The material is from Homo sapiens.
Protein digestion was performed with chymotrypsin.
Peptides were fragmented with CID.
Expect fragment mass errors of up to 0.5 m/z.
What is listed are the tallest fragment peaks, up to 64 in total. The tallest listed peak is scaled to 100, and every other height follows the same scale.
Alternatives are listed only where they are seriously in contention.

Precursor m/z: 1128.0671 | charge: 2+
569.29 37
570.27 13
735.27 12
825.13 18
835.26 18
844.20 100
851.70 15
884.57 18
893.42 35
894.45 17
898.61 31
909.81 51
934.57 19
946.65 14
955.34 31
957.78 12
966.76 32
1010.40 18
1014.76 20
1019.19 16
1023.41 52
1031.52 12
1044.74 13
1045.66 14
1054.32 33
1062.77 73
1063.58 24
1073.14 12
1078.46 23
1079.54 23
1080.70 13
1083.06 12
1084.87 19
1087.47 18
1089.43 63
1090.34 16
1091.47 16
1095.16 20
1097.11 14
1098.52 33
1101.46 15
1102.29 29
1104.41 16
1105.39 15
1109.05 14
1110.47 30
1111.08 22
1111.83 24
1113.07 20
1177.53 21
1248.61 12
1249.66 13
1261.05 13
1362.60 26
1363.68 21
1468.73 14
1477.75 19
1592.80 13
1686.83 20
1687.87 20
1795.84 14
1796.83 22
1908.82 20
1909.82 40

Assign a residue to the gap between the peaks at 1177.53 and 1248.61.
Delta = 71.08; match: alanine (A) (residue mass 71.04).

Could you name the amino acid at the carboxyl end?
Leucine or isoleucine [L/I].

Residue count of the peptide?
The peptide has 20 residues.

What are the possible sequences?
#1 [Gln->pyro-Glu]-QVLNMPNLNADQRNGFIQSL, 0.99

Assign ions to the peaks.
b5 at 569.29 | b5 isotope at 570.27 | y15^2 at 844.20 | b8 at 893.42 | b8 isotope at 894.45 | b16^2 at 898.61 | y16^2 at 909.81 | y8 at 934.57 | y17^2 at 966.76 | b18^2 at 1019.19 | y18^2 at 1023.41 | b19^2 or y9 at 1062.77 | b10 at 1078.46 | y10 at 1177.53 | y11 at 1248.61 | y12 at 1362.60 | y12 isotope at 1363.68 | b13 at 1477.75 | y15 at 1686.83 | y15 isotope at 1687.87 | b16 at 1795.84 | b17 at 1908.82

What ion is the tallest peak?
The peak at m/z 844.20 comes from y15^2, that is, the last 15 residues (PNLNADQRNGFIQSL), charge 2+.

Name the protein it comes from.
Immunoglobulin G-binding protein A (spa, P38507, Staphylococcus aureus), residues 49 to 68.

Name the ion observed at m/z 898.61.
For m/z 898.61, the assignment is b16^2: the first 16 residues (QVLNMPNLNADQRNGF), charge 2+.